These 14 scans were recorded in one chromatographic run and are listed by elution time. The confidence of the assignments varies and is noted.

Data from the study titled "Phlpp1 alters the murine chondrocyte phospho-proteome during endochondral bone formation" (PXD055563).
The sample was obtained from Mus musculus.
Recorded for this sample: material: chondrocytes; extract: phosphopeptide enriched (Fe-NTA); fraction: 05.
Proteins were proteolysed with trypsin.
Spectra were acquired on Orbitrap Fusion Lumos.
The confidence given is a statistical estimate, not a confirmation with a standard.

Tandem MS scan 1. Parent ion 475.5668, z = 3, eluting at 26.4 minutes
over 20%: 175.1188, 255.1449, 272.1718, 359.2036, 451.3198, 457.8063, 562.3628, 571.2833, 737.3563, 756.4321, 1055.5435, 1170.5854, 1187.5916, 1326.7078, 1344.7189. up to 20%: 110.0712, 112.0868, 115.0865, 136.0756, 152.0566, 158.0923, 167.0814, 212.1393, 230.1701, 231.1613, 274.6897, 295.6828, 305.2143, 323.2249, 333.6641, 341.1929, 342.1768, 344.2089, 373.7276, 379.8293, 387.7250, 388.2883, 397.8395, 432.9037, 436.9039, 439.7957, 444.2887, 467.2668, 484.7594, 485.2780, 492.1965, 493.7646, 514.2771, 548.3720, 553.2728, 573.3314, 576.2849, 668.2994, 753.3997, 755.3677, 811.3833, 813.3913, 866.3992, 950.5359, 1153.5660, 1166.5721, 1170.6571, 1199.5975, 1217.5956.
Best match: [TMTpro]-REPS[Phospho]PDSPR
Match confidence: 99%
Other possibilities: none
Precursor mass error: +0.3 ppm
Intensity explained: 42%
Bonds covered: 7 of 8
Order taken from the database: P5-D6
Assigned peaks: 359.20 y3; 272.17 y2; 571.28 y5; 756.43 b4-H3PO4; 175.12 y1; 737.36 y7-H3PO4; 1055.54 b7-H3PO4; 562.36 a2; 255.14 y2-NH3; 573.33 b2-NH3; 305.21 whole tag; 484.76 b6-H3PO4++; 295.68 b2++; 344.21 b3++; 231.16 b1++; 112.09 imm(R-NH3); 553.27 y5-H2O; 341.19 y3-H2O; 866.40 y8-H3PO4; 158.09 y1-NH3; 342.18 y3-NH3

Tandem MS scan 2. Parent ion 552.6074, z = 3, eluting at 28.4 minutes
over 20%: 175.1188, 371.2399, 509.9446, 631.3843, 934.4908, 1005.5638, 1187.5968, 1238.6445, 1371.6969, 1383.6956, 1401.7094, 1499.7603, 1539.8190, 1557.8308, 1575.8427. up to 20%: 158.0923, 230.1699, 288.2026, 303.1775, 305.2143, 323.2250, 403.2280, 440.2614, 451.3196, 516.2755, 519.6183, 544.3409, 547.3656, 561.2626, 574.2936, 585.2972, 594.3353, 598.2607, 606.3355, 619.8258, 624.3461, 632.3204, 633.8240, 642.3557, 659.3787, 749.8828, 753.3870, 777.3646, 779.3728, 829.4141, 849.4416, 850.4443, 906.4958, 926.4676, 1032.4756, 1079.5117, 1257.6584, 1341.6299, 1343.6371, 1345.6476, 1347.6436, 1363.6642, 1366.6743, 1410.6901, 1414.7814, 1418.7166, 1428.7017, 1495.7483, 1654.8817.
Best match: [TMTpro]-RNTEEPSS[Phospho]PVR
Match confidence: 75%
Other possibilities: [TMTpro]-RNTEEPS[Phospho]SPVR (prob. 25%)
The fragments leave the site open.
Assigned peaks, assuming the first: 175.12 y1; 1187.60 b8-H3PO4; 371.24 y3; 934.49 b5; 906.50 a5; 624.35 y6-H3PO4; 403.23 b4++; 516.28 b6++; 305.21 whole tag; 158.09 y1-NH3; 753.39 y7-H3PO4; 659.38 b3-NH3; 547.37 a2; 440.26 y4-H3PO4

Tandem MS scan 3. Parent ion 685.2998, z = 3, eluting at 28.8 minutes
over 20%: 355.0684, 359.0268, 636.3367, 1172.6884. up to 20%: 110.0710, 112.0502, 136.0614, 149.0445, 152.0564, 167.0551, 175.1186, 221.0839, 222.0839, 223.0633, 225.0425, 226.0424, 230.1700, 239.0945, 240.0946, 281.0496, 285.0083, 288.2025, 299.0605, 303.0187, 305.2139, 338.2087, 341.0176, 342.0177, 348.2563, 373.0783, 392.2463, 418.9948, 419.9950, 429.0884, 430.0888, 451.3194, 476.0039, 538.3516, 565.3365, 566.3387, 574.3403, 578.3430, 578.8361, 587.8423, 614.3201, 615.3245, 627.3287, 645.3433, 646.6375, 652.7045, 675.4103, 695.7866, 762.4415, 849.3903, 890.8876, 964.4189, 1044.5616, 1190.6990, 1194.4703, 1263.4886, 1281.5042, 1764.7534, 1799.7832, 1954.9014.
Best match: [TMTpro]-SGSES[Phospho]DDDDSHSK[TMTpro]
Match confidence: 55%
Other possibilities: [TMTpro]-SGS[Phospho]ESDDDDSHSK[TMTpro] (prob. 35%)
The fragments leave the site open.
Assigned peaks, assuming the first: 538.35 y2; 451.32 y1; 110.07 imm(H); 1194.47 b9-H3PO4; 1281.50 b10-H3PO4; 338.21 y3++; 392.25 b1; 675.41 y3; 305.21 whole tag; 849.39 b6-H3PO4; 762.44 y4; 964.42 b7-H3PO4

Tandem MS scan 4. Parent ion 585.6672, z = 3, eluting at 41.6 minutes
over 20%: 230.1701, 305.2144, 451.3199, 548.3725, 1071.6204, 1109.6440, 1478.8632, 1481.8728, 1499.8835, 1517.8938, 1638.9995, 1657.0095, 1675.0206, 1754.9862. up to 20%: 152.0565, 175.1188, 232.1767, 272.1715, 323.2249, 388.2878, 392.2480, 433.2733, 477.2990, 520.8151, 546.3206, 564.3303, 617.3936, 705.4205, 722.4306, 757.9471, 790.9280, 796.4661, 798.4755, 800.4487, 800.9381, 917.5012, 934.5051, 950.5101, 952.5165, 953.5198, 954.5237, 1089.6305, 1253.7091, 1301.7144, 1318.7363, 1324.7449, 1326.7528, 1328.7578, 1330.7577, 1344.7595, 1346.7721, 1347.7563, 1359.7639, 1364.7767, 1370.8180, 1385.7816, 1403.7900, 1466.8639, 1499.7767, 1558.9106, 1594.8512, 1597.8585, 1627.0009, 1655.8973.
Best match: [TMTpro]-SK[TMTpro]ESS[Phospho]PK[TMTpro]
Match confidence: 98%
Other possibilities: none
Precursor mass error: +0.0 ppm
Intensity explained: 21%
Bonds covered: 5 of 6
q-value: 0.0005
Order taken from the database: K2-E3
Assigned peaks: 548.37 y2; 1109.64 b5-H3PO4; 451.32 y1; 1754.99 prec; 305.21 whole tag; 392.25 b1; 477.30 b3++; 617.39 y3-H3PO4; 520.82 b4++

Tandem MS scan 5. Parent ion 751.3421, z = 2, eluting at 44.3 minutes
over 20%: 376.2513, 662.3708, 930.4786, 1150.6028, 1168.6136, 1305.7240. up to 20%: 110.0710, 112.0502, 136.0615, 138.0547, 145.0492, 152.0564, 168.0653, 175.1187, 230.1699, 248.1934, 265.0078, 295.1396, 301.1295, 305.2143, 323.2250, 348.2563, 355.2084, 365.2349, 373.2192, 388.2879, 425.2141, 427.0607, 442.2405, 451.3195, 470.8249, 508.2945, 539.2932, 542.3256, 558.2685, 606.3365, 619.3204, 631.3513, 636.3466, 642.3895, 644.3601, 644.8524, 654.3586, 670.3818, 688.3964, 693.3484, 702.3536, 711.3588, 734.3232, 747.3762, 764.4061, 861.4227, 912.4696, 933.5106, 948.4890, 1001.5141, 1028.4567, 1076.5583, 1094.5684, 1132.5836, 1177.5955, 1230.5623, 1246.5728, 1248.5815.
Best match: [TMTpro]-APS[Phospho]QPPS[Phospho]PTR
Match confidence: 99%
Other possibilities: none
Precursor mass error: -0.2 ppm
Intensity explained: 26%
Bonds covered: 4 of 9
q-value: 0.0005
Order taken from the database: P2-Q4, P5-S7, P8-T9
Assigned peaks: 376.25 b1; 670.38 b4-H3PO4; 373.22 y3; 702.35 prec-H3PO4++; 636.35 y6-H3PO4; 348.26 a1; 175.12 y1; 305.21 whole tag; 542.33 b3-H3PO4; 1028.46 y9-H3PO4; 734.32 y6; 764.41 y7-H3PO4; 539.29 y5-H3PO4; 442.24 y4-H3PO4; 355.21 y3-H2O

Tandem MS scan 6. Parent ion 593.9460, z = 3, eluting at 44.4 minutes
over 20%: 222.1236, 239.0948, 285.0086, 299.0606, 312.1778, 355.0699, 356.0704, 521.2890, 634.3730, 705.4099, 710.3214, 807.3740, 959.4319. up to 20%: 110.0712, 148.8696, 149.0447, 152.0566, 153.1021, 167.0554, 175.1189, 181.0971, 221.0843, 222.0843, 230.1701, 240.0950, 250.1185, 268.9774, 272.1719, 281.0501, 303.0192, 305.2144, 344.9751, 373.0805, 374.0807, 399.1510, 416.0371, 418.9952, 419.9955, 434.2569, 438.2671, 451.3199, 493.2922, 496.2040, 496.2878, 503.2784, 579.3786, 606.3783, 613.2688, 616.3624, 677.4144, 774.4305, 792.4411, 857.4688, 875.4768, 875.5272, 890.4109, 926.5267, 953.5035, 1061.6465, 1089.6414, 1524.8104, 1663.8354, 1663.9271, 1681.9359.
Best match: [TMTpro]-ESLAST[Phospho]PPGEDHR
Match confidence: 99%
Other possibilities: none
Precursor mass error: +0.0 ppm
Intensity explained: 41%
Bonds covered: 10 of 12
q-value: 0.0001
Order taken from the database: G9-D11
Assigned peaks: 710.32 y6; 312.18 y2; 634.37 b3; 705.41 b4; 521.29 b2; 807.37 y7; 890.41 y8-H3PO4; 175.12 y1; 606.38 a3; 434.26 b1; 613.27 y5; 496.20 internal PPGED; 503.28 b2-H2O; 875.48 b6-H3PO4; 616.36 b3-H2O; 774.43 b5-H2O; 305.21 whole tag; 677.41 a4; 792.44 b5; 493.29 a2; 399.15 internal PGED; 110.07 imm(H)

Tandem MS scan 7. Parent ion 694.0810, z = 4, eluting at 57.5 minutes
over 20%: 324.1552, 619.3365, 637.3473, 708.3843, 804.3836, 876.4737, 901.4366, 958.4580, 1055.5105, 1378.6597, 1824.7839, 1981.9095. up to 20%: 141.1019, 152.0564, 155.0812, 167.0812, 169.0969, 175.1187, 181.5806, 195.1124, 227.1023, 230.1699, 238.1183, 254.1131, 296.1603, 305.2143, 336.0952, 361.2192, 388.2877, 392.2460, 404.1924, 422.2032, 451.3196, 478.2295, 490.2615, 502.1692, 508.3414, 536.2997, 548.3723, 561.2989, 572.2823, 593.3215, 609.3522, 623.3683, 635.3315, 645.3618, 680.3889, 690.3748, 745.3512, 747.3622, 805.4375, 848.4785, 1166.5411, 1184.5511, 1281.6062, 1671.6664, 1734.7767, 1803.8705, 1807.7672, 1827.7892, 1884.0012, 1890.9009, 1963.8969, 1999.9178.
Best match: [TMTpro]-SSGTAPAPAS[Phospho]PSPPEPGPGGEAESVR
Match confidence: 75%
Other possibilities: [TMTpro]-SSGTAPAPASPS[Phospho]PPEPGPGGEAESVR (prob. 25%)
The fragments leave the site open.
Assigned peaks, assuming the first: 1055.51 y11; 1378.66 y14; 901.44 y9; 708.38 b5; 876.47 b7; 958.46 y10; 804.38 y8; 637.35 b4; 324.16 internal PPE; 619.34 b4-H2O; 747.36 y7; 561.30 y5; 690.37 b5-H2O; 848.48 a7; 1281.61 y13; 680.39 a5; 155.08 internal PG; 175.12 y1; 609.35 a4; 805.44 b6; 305.21 whole tag; 536.30 b3; 336.10 internal PAS[Phospho]; 361.22 y3; 195.11 internal PP; 227.10 internal PE; 392.25 b1; 141.10 internal AP-CO; 169.10 internal AP; 490.26 y4; 478.23 internal PPEPG; 1184.55 y12; 1166.54 y12-H2O

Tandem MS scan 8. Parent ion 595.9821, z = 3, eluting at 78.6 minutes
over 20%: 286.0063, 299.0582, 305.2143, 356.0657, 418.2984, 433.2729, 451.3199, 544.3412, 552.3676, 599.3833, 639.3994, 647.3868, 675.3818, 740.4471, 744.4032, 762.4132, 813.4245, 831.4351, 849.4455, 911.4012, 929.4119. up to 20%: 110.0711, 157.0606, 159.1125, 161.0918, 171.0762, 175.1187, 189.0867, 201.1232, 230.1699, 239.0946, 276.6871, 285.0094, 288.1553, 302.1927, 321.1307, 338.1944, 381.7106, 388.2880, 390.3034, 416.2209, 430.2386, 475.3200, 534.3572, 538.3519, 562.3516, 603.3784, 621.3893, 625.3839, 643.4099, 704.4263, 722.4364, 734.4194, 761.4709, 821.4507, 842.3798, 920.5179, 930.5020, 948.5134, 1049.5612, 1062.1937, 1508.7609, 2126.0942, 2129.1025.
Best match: [TMTpro]-IGS[Phospho]MSSVTSTK[TMTpro]
Match confidence: 99%
Other possibilities: none
Precursor mass error: +0.2 ppm
Intensity explained: 53%
Bonds covered: 6 of 10
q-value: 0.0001
Order taken from the database: S3-V7
Assigned peaks: 451.32 y1; 639.40 y3; 740.45 y4; 552.37 y2; 675.38 b4-H3PO4; 356.07 internal GS[Phospho]M; 544.34 b3-H3PO4; 849.45 b6-H3PO4; 929.41 b6-H2O; 418.30 b1; 762.41 b5-H3PO4; 305.21 whole tag; 842.38 b5-H2O; 475.32 b2; 1049.56 b8-H3PO4; 948.51 b7-H3PO4; 171.08 internal TS-H2O; 201.12 internal VT; 189.09 internal TS; 534.36 y2-H2O; 161.09 internal TS-CO; 621.39 y3-H2O; 390.30 a1; 276.69 y2++; 288.16 internal SVT; 722.44 y4-H2O

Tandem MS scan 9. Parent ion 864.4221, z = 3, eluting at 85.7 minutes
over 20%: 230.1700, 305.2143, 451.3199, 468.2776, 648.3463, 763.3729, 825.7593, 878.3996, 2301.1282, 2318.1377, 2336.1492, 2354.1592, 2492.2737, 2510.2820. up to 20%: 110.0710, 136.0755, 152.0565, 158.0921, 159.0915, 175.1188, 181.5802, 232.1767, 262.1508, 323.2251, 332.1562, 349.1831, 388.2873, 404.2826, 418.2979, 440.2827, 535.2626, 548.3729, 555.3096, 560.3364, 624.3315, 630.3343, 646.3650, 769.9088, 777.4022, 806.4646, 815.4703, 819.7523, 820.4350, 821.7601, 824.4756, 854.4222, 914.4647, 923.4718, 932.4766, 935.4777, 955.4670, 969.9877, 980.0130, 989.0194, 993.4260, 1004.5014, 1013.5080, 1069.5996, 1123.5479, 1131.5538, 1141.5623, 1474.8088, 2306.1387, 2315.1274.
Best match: [TMTpro]-YSS[Phospho]TETLK[TMTpro]DDDLWSSR
Match confidence: 95%
Other possibilities: none
Precursor mass error: -0.2 ppm
Intensity explained: 35%
Bonds covered: 13 of 15
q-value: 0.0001
Order taken from the database: T4-E5, L7-K8
Assigned peaks: 648.35 y5; 763.37 y6; 878.40 y7; 305.21 whole tag; 468.28 b1; 175.12 y1; 993.43 y8; 440.28 a1; 923.47 b11-H3PO4++; 159.09 imm(W); 136.08 imm(Y); 535.26 y4; 624.33 b3-H3PO4; 820.44 y11++; 349.18 y3; 854.42 b5-H3PO4; 769.91 y10++; 1013.51 y15-H3PO4++; 555.31 b2; 158.09 y1-NH3; 955.47 b6-H3PO4; 980.01 b12-H3PO4++; 262.15 y2; 935.48 y13++; 969.99 y14-H3PO4++; 332.16 y3-NH3; 630.33 y5-H2O

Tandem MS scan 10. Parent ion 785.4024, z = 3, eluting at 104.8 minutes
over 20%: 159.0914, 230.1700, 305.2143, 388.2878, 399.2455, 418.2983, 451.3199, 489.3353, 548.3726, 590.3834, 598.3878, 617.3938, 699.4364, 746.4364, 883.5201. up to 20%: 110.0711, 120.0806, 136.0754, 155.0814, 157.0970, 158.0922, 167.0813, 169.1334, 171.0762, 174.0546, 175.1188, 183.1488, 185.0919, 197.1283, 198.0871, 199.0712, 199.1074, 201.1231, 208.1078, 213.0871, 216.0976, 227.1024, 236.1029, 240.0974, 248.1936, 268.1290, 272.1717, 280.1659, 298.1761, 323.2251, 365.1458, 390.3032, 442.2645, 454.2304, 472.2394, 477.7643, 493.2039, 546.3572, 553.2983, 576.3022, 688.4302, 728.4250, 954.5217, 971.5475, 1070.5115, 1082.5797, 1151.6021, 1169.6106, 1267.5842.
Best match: [TMTpro]-LATSS[Phospho]PEQSWPSTFK[TMTpro]
Match confidence: 80%
Other possibilities: [TMTpro]-LATS[Phospho]SPEQSWPSTFK[TMTpro] (prob. 15%)
The fragments leave the site open.
Assigned peaks, assuming the first: 883.52 y5; 451.32 y1; 590.38 b3; 746.44 b5-H3PO4; 159.09 imm(W); 598.39 y2; 305.21 whole tag; 489.34 b2; 418.30 b1; 699.44 y3; 167.08 internal PS-H2O; 442.26 y5++; 1070.51 b7; 120.08 imm(F); 185.09 internal PS; 227.10 internal PE; 390.30 a1; 199.11 internal PE-CO; 198.09 internal QS-H2O; 157.10 internal PS-CO; 216.10 internal QS; 1267.58 b9-H2O

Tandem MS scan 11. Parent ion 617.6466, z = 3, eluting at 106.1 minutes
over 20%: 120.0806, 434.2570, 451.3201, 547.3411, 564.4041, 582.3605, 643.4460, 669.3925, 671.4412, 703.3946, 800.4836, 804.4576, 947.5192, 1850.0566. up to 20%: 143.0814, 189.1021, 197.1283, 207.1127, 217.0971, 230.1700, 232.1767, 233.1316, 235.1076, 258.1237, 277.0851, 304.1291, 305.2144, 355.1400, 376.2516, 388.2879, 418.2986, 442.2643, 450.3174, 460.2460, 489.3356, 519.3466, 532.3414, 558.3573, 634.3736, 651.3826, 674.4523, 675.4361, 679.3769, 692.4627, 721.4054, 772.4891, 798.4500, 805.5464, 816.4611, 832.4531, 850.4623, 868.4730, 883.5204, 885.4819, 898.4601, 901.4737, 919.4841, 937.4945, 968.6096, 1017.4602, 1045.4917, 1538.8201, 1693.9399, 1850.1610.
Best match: [TMTpro]-ELSSFS[Phospho]FSMK[TMTpro]
Match confidence: 98%
Other possibilities: none
Precursor mass error: -0.1 ppm
Intensity explained: 45%
Bonds covered: 9 of 9
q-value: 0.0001
Order taken from the database: none
Assigned peaks: 451.32 y1; 120.08 imm(F); 669.39 y3; 547.34 b2; 434.26 b1; 582.36 y2; 703.39 b4-H2O; 721.41 b4; 634.37 b3; 305.21 whole tag; 651.38 y3-H2O; 207.11 internal SF-CO; 937.49 b6-H3PO4; 850.46 b5-H2O; 1017.46 b6-H2O; 798.45 y4-H2O; 816.46 y4; 235.11 internal SF; 885.48 y5-H3PO4; 868.47 b5; 217.10 internal SF-H2O; 519.35 a2

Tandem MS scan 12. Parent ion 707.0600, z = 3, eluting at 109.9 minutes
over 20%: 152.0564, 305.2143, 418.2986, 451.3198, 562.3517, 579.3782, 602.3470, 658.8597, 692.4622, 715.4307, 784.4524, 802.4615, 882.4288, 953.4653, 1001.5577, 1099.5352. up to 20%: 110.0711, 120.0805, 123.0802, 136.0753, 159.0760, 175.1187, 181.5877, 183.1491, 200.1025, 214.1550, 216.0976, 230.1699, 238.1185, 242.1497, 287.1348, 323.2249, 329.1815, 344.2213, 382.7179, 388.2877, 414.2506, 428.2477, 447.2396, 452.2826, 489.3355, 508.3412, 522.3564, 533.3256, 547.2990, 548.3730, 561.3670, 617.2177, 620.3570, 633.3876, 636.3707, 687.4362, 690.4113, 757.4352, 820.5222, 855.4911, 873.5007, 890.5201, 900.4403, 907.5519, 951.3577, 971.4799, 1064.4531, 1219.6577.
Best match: [TMTpro]-IDS[Phospho]LSAQLSQLQK[TMTpro]
Match confidence: 98%
Other possibilities: none
Precursor mass error: -0.1 ppm
Intensity explained: 61%
Bonds covered: 10 of 12
Order taken from the database: S3-S5
Assigned peaks: 451.32 y1; 579.38 y2; 715.43 b4-H3PO4; 882.43 b5-H2O; 692.46 y3; 802.46 b5-H3PO4; 562.35 y2-NH3; 1001.56 b7-H3PO4; 953.47 b6-H2O; 602.35 b3-H3PO4; 305.21 whole tag; 418.30 b1; 1099.54 b7; 907.55 y5; 873.50 b6-H3PO4; 533.33 b2; 900.44 b5; 216.10 internal SQ; 200.10 internal AQ; 971.48 b6; 820.52 y4; 890.52 y5-NH3; 242.15 internal QL; 561.37 y2-H2O; 287.13 internal SAQ; 159.08 internal SA; 214.16 internal QL-CO; 329.18 internal QLS

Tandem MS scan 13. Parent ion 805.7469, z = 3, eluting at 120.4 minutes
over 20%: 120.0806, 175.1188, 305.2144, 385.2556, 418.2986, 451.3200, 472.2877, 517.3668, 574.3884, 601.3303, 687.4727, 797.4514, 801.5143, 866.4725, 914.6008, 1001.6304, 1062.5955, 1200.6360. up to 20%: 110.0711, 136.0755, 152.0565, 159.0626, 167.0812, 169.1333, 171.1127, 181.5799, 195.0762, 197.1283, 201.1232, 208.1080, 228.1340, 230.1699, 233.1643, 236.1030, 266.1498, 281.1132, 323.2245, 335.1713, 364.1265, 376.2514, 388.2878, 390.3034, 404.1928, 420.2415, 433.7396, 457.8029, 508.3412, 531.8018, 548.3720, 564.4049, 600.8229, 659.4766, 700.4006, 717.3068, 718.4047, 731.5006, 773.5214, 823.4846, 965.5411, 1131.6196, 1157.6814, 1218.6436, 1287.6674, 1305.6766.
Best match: [TMTpro]-LVGLNLSSS[Phospho]PVS[Phospho]PVESPLR
Match confidence: 75%
Other possibilities: [TMTpro]-LVGLNLSS[Phospho]SPVS[Phospho]PVESPLR (prob. 20%)
The fragments leave the site open.
Assigned peaks, assuming the first: 801.51 b5; 797.45 y7; 574.39 b3; 687.47 b4; 472.29 y4; 866.47 y8-H3PO4; 517.37 b2; 418.30 b1; 305.21 whole tag; 1062.60 y10-H3PO4; 1001.63 b7; 601.33 y5; 175.12 y1; 914.60 b6; 385.26 y3; 965.54 y9-H3PO4; 169.13 internal PV-CO; 531.80 y10-H3PO4++; 1157.68 b9-H3PO4; 390.30 a1; 364.13 internal S[Phospho]PV; 433.74 y8-H3PO4++; 197.13 internal PV; 700.40 y6; 201.12 internal LS; 659.48 a4; 171.11 internal GL; 228.13 y4-NH3++; 773.52 a5

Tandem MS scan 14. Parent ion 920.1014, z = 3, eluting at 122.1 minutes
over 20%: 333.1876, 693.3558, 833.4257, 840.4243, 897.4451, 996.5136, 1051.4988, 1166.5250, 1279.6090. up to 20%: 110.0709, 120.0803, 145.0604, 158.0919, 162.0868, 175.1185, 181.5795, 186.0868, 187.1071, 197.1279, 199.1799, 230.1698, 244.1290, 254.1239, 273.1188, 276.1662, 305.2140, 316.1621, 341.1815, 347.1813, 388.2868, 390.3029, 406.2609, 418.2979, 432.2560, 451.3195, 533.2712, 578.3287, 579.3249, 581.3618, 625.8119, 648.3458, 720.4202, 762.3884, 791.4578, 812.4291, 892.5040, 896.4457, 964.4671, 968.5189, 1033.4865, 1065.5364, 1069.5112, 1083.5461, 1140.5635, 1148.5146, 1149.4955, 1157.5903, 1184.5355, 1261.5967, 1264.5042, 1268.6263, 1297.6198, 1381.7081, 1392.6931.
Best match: [TMTpro]-LC[Carbamidomethyl]DFGVSGQLIDSMANS[Phospho]FVGTR
Match confidence: 99%
Other possibilities: none
Precursor mass error: -0.2 ppm
Intensity explained: 84%
Bonds covered: 16 of 21
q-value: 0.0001
Order taken from the database: D12-S17
Assigned peaks: 897.45 b5; 996.51 b6; 693.36 b3; 1166.53 y11-H3PO4; 840.42 b4; 1051.50 y10-H3PO4; 833.43 y8-H3PO4; 1279.61 y12-H3PO4; 333.19 y3; 1083.55 b7; 120.08 imm(F); 1268.63 b9; 418.30 b1; 1381.71 b10; 762.39 y7-H3PO4; 273.12 internal SGQ; 175.12 y1; 968.52 a6; 964.47 y9-H3PO4; 579.32 y5; 578.33 b2; 432.26 y4; 145.06 internal SG; 186.09 internal GQ; 1140.56 b8; 1392.69 y13-H3PO4; 305.21 whole tag; 1264.50 y11; 648.35 y6-H3PO4; 390.30 a1; 812.43 a4; 276.17 y2; 1065.54 b7-H2O; 158.09 y1-NH3; 187.11 internal VS; 316.16 y3-NH3; 244.13 internal GVS